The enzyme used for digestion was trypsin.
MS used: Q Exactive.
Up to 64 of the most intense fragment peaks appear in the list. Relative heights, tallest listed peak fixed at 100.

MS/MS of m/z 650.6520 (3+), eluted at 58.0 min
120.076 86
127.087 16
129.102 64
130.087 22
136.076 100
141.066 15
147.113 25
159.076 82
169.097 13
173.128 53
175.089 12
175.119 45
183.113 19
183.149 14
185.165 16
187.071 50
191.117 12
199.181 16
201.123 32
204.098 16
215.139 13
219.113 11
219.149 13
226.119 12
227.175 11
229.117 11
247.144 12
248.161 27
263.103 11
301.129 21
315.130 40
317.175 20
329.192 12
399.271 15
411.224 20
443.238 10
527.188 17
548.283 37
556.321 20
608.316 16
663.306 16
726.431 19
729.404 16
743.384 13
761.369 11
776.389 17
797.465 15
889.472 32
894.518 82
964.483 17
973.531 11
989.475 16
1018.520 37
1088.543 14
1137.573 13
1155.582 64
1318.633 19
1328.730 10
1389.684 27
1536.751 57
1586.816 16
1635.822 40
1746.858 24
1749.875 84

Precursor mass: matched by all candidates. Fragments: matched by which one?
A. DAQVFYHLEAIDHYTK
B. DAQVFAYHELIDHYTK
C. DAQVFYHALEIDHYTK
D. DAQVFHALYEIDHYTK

Option B. Matching the b and y ions to the spectrum gives 11 for A, 15 for B, 12 for C and 11 for D.

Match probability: 99%
Ions assigned: 129.102 [y1-H2O], 130.087 [y1-NH3], 136.076 [Imm-Y], 147.113 [y1], 159.076 [a2], 187.071 [b2], 191.117 [internal-FA-CO], 199.181 [internal-LI-CO], 201.123 [internal-ID-CO], 219.113 [internal-FA], 219.149 [internal-VF-CO], 227.175 [internal-LI], 229.117 [internal-ID], 247.144 [internal-VF], 248.161 [y2], 301.129 [internal-YH], 315.130 [b3], 411.224 [y3], 548.283 [y4], 663.306 [y5], 761.369 [b13-H2O++], 776.389 [y6], 889.472 [y7], 1018.520 [y8], 1137.573 [y9-H2O], 1155.582 [y9], 1318.633 [y10], 1389.684 [y11], 1536.751 [y12], 1635.822 [y13], 1746.858 [y14-NH3]